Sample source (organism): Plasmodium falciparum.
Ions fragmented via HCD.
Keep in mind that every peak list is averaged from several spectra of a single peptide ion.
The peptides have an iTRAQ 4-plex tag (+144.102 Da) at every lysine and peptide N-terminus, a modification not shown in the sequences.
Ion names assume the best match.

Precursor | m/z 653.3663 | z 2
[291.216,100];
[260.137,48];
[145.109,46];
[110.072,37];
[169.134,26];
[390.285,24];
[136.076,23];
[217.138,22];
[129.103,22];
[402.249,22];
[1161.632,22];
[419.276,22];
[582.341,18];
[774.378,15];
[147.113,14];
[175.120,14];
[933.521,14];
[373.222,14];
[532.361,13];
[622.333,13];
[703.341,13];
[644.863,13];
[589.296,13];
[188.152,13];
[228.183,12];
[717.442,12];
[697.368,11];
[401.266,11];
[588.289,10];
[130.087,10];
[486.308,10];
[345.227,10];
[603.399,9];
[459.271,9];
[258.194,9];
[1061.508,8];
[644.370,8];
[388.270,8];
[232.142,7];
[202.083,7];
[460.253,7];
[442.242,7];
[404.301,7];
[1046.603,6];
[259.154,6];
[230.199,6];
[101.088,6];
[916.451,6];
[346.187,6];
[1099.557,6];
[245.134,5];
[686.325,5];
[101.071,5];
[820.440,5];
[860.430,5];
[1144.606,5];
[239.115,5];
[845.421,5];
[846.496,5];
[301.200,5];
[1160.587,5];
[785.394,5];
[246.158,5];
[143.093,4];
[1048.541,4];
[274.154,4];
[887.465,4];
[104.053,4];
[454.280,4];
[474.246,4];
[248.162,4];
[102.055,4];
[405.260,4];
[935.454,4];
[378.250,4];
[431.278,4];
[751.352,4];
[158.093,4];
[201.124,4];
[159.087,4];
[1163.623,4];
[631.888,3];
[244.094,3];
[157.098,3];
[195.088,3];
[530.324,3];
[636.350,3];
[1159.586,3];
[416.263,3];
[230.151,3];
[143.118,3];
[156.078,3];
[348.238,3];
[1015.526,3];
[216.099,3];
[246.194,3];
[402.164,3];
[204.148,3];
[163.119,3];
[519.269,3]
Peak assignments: 101.071 imm(Q), 102.055 imm(E), 145.109 whole tag, 232.142 a1, 260.137 b1, 291.216 y1, 345.227 a2, 373.222 b2, 401.266 y2-H2O, 402.164 int SENA, 402.249 y2-NH3, 419.276 y2, 442.242 b3-H2O, 460.253 b3, 532.361 y3, 589.296 b4, 603.399 y4, 644.370 precursor-H2O²⁺, 644.863 precursor-NH3²⁺, 703.341 b5, 717.442 y5, 774.378 b6, 887.465 b7, 933.521 y7, 1015.526 b8, 1046.603 y8
Putative peptide: DISENALQK (almost certain)
Modifications: only the fixed ones
Backbone bonds with an ion: 8 of 8